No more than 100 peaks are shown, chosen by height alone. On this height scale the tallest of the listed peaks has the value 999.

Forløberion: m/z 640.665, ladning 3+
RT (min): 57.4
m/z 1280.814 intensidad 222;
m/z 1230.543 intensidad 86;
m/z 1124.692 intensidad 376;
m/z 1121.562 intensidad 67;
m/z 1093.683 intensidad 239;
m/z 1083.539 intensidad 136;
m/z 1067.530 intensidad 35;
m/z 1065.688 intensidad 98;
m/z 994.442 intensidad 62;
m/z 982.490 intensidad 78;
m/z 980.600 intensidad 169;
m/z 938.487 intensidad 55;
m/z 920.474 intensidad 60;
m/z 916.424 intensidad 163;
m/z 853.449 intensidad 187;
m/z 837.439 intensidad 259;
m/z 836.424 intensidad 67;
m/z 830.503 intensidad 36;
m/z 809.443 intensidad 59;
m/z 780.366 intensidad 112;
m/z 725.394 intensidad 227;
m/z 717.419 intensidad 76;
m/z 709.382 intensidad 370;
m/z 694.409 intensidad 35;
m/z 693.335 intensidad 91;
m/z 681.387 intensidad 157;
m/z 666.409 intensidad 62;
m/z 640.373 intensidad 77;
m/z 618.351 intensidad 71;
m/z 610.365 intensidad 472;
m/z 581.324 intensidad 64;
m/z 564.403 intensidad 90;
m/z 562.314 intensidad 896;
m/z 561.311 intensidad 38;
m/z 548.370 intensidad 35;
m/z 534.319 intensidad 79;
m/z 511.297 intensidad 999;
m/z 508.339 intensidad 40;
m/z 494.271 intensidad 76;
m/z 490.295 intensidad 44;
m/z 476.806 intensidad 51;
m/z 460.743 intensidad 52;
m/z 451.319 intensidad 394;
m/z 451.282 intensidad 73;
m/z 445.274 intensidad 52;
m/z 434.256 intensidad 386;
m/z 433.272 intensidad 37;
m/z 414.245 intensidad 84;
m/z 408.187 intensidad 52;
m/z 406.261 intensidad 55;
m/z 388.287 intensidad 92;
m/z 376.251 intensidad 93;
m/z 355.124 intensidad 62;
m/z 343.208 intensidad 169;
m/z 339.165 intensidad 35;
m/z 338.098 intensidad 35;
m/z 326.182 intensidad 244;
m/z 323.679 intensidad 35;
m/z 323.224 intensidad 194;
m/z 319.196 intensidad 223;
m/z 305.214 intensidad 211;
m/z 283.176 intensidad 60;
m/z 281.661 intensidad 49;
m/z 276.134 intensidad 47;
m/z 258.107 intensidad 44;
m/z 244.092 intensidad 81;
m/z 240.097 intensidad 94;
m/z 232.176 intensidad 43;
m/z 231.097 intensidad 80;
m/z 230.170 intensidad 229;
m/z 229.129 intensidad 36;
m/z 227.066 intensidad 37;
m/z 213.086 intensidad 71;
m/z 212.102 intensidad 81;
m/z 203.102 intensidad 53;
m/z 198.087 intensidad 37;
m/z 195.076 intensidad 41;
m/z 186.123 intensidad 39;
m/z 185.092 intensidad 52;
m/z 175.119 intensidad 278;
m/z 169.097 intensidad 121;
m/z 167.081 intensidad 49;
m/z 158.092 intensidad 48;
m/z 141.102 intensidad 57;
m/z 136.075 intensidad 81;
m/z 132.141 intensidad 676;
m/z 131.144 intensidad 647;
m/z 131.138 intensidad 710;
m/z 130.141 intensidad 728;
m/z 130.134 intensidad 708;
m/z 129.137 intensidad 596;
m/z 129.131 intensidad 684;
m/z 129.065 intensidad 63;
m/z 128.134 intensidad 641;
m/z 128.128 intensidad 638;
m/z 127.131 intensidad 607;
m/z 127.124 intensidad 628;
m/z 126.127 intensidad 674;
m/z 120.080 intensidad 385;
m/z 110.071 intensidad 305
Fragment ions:
m/z 175.12: y1 +R
m/z 343.21: y3 +PA
m/z 414.25: y4 +A
m/z 511.30: y5 +P
m/z 610.37: y6 +V
m/z 725.39: y7 +D
m/z 853.45: y8 +Q
m/z 982.49: y9 +E
m/z 1083.54: y10 +T
m/z 434.26: b1 +[TMTpro]-E
m/z 562.31: b2 +Q
m/z 709.38: b3 +F
m/z 837.44: b4 +Q
m/z 938.49: b5 +T
m/z 1067.53: b6 +E
m/z 158.09: y1-NH3
m/z 229.13: y2-NH3
m/z 326.18: y3-NH3
m/z 494.27: y5-NH3
m/z 836.42: y8-NH3
m/z 920.47: b5-H2O
m/z 406.26: a1
m/z 534.32: a2
m/z 681.39: a3
m/z 809.44: a4
m/z 141.10: int(PA-CO)
m/z 169.10: int(PA)
m/z 203.10: int(TE-CO)
m/z 213.09: int(TE-H2O)
m/z 231.10: int(TE)
m/z 240.10: int(EQ-H2O)
m/z 244.09: int(QD)
m/z 258.11: int(EQ)
m/z 276.13: int(QF)
m/z 120.08: imm. F
m/z 305.21: whole tag
m/z 126.13: tag reporter
m/z 127.12: tag reporter
m/z 127.13: tag reporter
m/z 128.13: tag reporter
m/z 128.13: tag reporter
m/z 129.13: tag reporter
m/z 129.14: tag reporter
m/z 130.13: tag reporter
m/z 130.14: tag reporter
m/z 131.14: tag reporter
m/z 131.14: tag reporter
m/z 132.14: tag reporter
Peptide call: [TMTpro]-EQFQTEQDVPAPAR
Conf.: high
PTMs: a TMTpro tag on the N-terminus
Molecular formula: C77[13C]7H131N21[15N]2O28
Calculated mass: 1918.9709 Da
Measured neutral mass: 1918.973 Da

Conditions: Sample origin: Mus musculus. Sample details: material: chondrocytes; extract: total protein (unenriched); fraction: 11. For digestion, trypsin was used. The experiment used Orbitrap Fusion Lumos as its mass spectrometer.